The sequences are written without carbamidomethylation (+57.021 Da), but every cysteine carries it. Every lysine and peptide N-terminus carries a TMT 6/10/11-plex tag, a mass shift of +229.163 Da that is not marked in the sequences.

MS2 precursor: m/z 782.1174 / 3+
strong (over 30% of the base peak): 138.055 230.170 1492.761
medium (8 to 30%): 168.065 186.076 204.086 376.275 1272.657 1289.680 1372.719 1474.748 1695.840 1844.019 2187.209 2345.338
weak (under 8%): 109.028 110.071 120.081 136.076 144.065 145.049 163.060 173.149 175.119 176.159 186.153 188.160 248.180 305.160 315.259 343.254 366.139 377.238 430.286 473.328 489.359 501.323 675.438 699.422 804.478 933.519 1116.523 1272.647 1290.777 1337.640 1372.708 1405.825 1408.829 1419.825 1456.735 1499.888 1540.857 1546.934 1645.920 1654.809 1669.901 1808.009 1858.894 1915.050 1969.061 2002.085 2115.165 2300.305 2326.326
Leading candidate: ISAPTPEEKEEWIK (secure)
Modified residues: only the fixed ones | Theoretical neutral mass: 2343.3294 Da | Explained intensity: 24% | Cleavages seen: 11 of 13 | Precursor neutral mass: 2343.330 Da
Labelled peaks: 230.170 -> intact tag; 315.259 -> a1; 343.254 -> b1; 376.275 -> y1; 430.286 -> b2; 473.328 -> a3; 489.359 -> y2; 501.323 -> b3; 675.438 -> y3; 699.422 -> b5; 804.478 -> y4; 933.519 -> y5; 1290.777 -> y6; 1419.825 -> y7; 1540.857 -> b10; 1645.920 -> y9; 1669.901 -> b11; 1844.019 -> y11; 1915.050 -> y12; 1969.061 -> b13; 2002.085 -> y13

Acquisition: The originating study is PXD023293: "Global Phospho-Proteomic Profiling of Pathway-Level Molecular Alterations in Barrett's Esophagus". Source species: Homo sapiens. Recorded for this sample: material: esophageal biopsy; multiplexed: Barrett's esophagus, paired adjacent normal and non-Barrett's control biopsies. Digestion of the proteins employed trypsin. Instrument: Q Exactive HF-X. Charge deconvolution was applied to those fragments whose charge was readable.